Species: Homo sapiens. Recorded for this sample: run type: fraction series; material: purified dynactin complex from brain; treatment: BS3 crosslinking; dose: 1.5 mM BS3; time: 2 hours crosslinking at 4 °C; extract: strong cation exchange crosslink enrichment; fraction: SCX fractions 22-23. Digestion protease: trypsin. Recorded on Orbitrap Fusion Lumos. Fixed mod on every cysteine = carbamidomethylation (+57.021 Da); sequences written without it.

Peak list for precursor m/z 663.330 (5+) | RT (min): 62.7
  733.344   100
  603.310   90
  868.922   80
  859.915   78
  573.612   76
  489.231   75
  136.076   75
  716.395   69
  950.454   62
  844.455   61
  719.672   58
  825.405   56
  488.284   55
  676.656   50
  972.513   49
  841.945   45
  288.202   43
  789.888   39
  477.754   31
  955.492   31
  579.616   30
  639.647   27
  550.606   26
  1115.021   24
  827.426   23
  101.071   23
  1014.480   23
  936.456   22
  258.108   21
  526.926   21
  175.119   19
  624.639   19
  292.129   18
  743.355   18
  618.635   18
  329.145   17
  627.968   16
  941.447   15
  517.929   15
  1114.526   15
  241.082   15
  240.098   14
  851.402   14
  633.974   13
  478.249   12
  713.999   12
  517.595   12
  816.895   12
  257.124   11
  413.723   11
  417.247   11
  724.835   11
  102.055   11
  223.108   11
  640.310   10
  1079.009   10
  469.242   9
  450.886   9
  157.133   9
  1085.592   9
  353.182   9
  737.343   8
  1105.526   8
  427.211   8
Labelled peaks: 101.071 -> a1, 102.055 -> immonium E, 136.076 -> immonium Y, 175.119 -> y1, 240.098 -> int QE-H2O, 257.124 -> int QQ, 258.108 -> int QE, 288.202 -> y2, 292.129 -> int YQ, 329.145 -> int QEA, 413.723 -> y7-H2O++, 417.247 -> y3, 427.211 -> b10+++, 450.886 -> b11+++, 477.754 -> y8-H2O++, 478.249 -> y8-NH3++, 488.284 -> y4, 489.231 -> b12+++, 526.926 -> b13+++, 550.606 -> b14+++, 579.616 -> b15+++, 603.310 -> y5, 633.974 -> b16+++, 640.310 -> b10++, 676.656 -> b17+++, 716.395 -> y6, 719.672 -> b18+++, 724.835 -> b12-NH3++, 733.344 -> b12++, 789.888 -> b13++, 816.895 -> b14-NH3++, 825.405 -> b14++, 827.426 -> y7-NH3, 844.455 -> y7, 859.915 -> b15-H2O++, 868.922 -> b15++, 941.447 -> b16-H2O++, 950.454 -> b16++, 955.492 -> y8-NH3, 972.513 -> y8, 1079.009 -> b18++, 1085.592 -> y9, 1105.526 -> b19-H2O++, 1114.526 -> b19++, 1115.021 -> b19++ iso1
Best hit: QRSELEDRHQADIASYQEAIQQLDAELR
P(correct): 99%
Also possible: -
Mods: none
Elemental formula: C138H222N44O51
Calculated monoisotopic mass: 3311.6131 Da
Explained intensity: 80%
Backbone bonds with an ion: 18 of 27
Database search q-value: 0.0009
Protein: Neurofilament heavy polypeptide (NEFH, P12036)
Organism: Homo sapiens
Neutral mass: 3311.614 Da
Order not fixed by the main ion series: Q1-Q10